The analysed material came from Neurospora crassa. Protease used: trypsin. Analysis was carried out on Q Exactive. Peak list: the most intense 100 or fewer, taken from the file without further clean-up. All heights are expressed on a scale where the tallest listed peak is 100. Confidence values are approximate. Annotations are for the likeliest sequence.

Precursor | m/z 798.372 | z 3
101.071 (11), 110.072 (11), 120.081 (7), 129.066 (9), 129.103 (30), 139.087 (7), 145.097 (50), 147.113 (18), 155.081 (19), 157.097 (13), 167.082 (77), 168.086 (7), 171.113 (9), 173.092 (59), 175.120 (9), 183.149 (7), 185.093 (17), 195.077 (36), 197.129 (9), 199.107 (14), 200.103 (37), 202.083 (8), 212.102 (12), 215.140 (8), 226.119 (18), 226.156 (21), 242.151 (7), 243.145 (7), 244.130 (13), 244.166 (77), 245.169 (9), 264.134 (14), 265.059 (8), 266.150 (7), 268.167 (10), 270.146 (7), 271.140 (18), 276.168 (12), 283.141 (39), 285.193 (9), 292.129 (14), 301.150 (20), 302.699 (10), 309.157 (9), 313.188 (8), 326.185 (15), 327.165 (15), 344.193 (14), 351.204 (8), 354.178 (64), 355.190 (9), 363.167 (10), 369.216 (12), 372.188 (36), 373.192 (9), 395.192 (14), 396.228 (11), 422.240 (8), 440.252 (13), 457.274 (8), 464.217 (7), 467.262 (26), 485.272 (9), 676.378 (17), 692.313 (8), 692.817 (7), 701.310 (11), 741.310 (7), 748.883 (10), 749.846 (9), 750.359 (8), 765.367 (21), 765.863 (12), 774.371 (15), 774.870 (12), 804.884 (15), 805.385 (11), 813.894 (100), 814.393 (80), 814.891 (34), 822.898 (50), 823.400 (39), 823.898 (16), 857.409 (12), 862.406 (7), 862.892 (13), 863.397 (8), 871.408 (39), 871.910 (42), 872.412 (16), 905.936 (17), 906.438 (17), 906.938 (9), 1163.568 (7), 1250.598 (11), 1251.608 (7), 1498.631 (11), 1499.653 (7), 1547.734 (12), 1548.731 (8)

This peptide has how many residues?
A total of 23 residues.

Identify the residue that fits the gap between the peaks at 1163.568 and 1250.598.
The gap is 87.030, which matches serine (S), residue mass 87.032.

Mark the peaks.
ion	m/z
y1 +K	147.113
y2 +P	244.166
y5 +RFE	676.378
y10	1163.568
y11 +S	1250.598
y14 +PAE	1547.734
y14²⁺	774.371
y15²⁺ +P	822.898
b2 +TA	173.092
b3 +A	244.130
b4 +G	301.150
b5 +A	372.188
b6 +L	485.272
y1-H2O	129.103
y2-H2O	226.156
y14-H2O²⁺	765.367
y15-H2O²⁺	813.894
y16-H3PO4²⁺	857.409
y17-H3PO4²⁺	905.936
b2-H2O	155.081
b3-H2O	226.119
b4-H2O	283.141
b5-H2O	354.178
b6-H2O	467.262
a2	145.097
a5	344.193
a6	457.274
int AG-CO	101.071
int AG	129.066
int AAG	200.103
int GAL	242.151
int PS[Phospho]	265.059
int PPA	266.150
int AAGA	271.140
int AGAL	313.188
int PPAE	395.192
immonium F	120.081
y2 13C	245.169
b5 13C	373.192
y14-H2O²⁺ 13C	765.863
y14²⁺ 13C	774.870
y15-H2O²⁺ 13C	814.393
y15-H2O²⁺ 13C2	814.891
y15²⁺ 13C	823.400
y15²⁺ 13C2	823.898
y17-H3PO4²⁺ 13C	906.438
y17-H3PO4²⁺ 13C2	906.938
y11 13C	1251.608
y14 13C	1548.731

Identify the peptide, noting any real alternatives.
TAAGALPS[Phospho]PPAESGSEVDRFEPK (95%)

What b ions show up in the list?
b2, b3, b4, b5 and b6.

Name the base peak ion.
m/z 813.894 is labelled y15-H2O²⁺, which refers to the last 15 residues (PPAESGSEVDRFEPK), charge 2+ after loss of water.